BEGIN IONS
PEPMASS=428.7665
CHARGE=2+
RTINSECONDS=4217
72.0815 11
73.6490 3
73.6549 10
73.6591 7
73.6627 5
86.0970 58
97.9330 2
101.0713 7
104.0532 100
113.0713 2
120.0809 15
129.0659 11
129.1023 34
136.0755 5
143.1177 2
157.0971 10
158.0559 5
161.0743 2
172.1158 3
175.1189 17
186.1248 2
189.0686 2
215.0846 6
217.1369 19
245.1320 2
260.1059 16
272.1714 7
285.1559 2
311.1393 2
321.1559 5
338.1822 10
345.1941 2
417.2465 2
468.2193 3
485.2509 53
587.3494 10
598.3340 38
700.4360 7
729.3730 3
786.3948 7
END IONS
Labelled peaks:
ion	m/z
immonium L/I	86.0970
a2	129.1023
immonium V	72.0815
y6	587.3494
b2	157.0971
y7	700.4360
internal GIN	285.1559
y4	417.2465
y2-H2O	186.1248
Proposed sequence: GVLGINVGK (90%)
Modifications: none
Molecular formula: C38H69N11O11
Calculated monoisotopic mass: 855.5178 Da
Mass error: +0.8 ppm
Precursor neutral mass: 855.518 Da
Probably mixed in: AGMIFYR/2 at m/z 429.22, with b2 129.0659, y1 175.1189, b3 260.1059, y2 338.1822, y3 485.2509, y4 598.3340, y5 729.3730, y6 786.3948

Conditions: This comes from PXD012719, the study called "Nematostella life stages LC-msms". The biological material was derived from Nematostella vectensis. Proteolysis: trypsin. Precursors were fragmented using HCD; instrument: Q Exactive.